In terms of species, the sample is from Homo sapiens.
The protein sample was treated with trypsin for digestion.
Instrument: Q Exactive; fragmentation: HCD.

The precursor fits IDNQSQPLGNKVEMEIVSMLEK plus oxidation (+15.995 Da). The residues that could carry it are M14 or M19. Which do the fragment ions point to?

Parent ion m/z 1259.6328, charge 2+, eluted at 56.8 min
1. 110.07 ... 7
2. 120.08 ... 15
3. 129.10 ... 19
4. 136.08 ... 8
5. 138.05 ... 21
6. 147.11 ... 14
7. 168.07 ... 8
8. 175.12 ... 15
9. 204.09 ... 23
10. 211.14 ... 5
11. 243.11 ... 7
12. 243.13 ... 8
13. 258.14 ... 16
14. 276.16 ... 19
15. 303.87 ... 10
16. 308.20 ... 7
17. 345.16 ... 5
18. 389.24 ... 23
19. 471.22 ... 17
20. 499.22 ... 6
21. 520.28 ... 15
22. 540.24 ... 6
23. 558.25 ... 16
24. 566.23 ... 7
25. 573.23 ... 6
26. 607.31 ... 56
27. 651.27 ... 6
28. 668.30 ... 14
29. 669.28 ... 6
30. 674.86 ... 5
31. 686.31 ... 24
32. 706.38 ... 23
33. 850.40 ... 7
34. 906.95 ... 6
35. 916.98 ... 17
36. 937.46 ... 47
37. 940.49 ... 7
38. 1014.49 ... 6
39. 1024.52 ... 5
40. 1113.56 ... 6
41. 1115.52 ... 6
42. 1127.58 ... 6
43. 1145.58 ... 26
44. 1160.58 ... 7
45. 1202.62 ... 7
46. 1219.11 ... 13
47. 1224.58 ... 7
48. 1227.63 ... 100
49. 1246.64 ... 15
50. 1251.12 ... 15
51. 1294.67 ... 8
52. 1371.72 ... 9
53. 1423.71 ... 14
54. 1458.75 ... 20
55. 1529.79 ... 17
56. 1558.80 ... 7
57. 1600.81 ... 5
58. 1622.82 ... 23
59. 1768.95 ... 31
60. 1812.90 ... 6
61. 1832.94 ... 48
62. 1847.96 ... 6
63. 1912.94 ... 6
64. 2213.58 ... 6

For y4 at 520.28, y5 at 607.31 and y6 at 706.38, M14 gives a match and placement on M19 gives none. The residue carrying it is M14: IDNQSQPLGNKVEM[+15.9949]EIVSMLEK.

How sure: 0.99
Marked peaks: 129.10 (y1-H2O), 147.11 (y1), 211.14 (internal PL), 243.11 (internal NQ), 243.13 (internal EI), 258.14 (y2-H2O), 276.16 (y2), 389.24 (y3), 471.22 (b4), 520.28 (y4), 540.24 (b5-H2O), 558.25 (b5), 607.31 (y5), 668.30 (b6-H2O), 669.28 (b6-NH3), 686.31 (b6), 706.38 (y6), 850.40 (b15²⁺), 906.95 (b16²⁺), 916.98 (y16²⁺), 1024.52 (y18²⁺), 1145.58 (y20²⁺), 1160.58 (y10-CH4SO), 1224.58 (y10), 1227.63 (precursor-CH4SO²⁺), 1251.12 (precursor-NH3²⁺), 1294.67 (b12), 1423.71 (b13), 1622.82 (y14), 1768.95 (y16-CH4SO), 1812.90 (b16), 1832.94 (y16), 1847.96 (b17-CH4SO)
Probably mixed in: C[+57.0215]LAALTEC[+57.0215]AASGDGNILALAVDASR/2 at m/z 1260.12, with 175.12 (y1), 345.16 (b3), 1371.72 (y14), 1458.75 (y15), 1529.79 (y16)